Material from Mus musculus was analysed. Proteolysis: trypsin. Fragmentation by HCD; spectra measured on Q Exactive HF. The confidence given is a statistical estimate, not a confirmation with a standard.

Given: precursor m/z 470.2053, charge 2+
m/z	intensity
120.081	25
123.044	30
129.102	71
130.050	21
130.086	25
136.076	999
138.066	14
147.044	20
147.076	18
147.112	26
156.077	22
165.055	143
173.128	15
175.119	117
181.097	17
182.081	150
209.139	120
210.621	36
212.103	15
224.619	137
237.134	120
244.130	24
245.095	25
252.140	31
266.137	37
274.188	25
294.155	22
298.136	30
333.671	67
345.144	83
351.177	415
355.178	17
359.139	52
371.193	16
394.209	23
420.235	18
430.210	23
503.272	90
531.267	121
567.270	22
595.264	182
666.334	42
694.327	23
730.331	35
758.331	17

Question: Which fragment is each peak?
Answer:
Imm-Y: 136.076
b4: 351.177
b6: 595.264
y1: 182.081
b5²⁺: 224.619
b6-CH4SO: 531.267
a2: 209.139
b2: 237.134
y2: 345.144
internal GGPM[Oxidation]: 359.139
a7: 730.331
b6²⁺: 298.136
internal PM[Oxidation]: 245.095
b7-CH4SO: 694.327
a6: 567.270
b3: 294.155
b7: 758.331
internal GGP: 212.103

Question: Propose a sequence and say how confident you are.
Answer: HVGGPM[Oxidation]YY
Reliability: confident

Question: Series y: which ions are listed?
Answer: y1 and y2.

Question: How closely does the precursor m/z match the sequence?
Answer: Theoretical m/z 470.2051; mass error +0.4 ppm.

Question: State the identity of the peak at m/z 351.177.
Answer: Peak m/z 351.177 -> b4: the first 4 residues (HVGG), charge 1+.

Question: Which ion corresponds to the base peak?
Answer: m/z 136.076 is Imm-Y: the immonium ion of tyrosine.